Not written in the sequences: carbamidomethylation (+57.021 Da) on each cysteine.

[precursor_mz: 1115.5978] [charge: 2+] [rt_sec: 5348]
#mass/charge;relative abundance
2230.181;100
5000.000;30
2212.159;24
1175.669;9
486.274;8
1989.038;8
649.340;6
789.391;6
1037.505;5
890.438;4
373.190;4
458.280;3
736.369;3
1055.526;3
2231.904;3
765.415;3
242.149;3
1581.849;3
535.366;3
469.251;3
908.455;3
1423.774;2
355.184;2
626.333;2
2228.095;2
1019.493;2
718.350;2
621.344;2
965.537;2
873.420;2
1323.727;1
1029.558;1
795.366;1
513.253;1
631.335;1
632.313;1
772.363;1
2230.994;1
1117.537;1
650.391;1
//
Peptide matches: {"QIMLYSATFPLTVDDFIKK": "high, 99%"}
Modifications: none
Elemental formula: C105H164N22O29S
Precursor mass error: +2.5 ppm
Precursor neutral mass: 2229.181 Da
Stretches of unproven order: Q1-I2, P10-L11, T12-V13, F16-K19
Explained peaks: y4+ (535.366), y5+ +D (650.391), y6+ +D (765.415), y8+ +TV (965.537), y10+ +PL (1175.669), y12+ +TF (1423.774), y14+ +SA (1581.849), y17+ +MLY (1989.038), b2+ +QI (242.149), b3+ +M (373.190), b4+ +L (486.274), b5+ +Y (649.340), b6+ +S (736.369), b8+ +AT (908.455), b9+ +F (1055.526), b3-H2O+ (355.184), b4-NH3+ (469.251), b5-H2O+ (631.335), b5-NH3+ (632.313), b6-H2O+ (718.350), b7-H2O+ (789.391), b8-H2O+ (890.438), b9-H2O+ (1037.505), a4+ (458.280), a5+ (621.344), parent+ (2230.181)

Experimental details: Organism of origin: Adineta vaga. Proteolytic enzyme: trypsin. The measurements were made on timsTOF Pro.